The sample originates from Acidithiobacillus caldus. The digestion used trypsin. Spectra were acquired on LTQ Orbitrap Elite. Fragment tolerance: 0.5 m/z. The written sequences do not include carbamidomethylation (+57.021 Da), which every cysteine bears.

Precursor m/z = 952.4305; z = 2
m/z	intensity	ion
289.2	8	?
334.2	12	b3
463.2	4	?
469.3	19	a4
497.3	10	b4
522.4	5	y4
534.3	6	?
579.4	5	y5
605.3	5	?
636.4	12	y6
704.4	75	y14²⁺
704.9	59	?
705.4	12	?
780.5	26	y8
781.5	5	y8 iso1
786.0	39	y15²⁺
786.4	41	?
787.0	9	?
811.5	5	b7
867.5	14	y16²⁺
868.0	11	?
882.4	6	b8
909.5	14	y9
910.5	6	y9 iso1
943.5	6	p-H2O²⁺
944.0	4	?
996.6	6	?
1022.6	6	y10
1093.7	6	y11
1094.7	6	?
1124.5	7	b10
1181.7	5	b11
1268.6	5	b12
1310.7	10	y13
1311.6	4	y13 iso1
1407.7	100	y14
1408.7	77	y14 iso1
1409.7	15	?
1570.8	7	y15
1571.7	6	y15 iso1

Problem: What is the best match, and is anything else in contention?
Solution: {"VAYYPGCALEGSGGPYDK": "99%"}

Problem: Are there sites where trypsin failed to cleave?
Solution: No missed cleavages.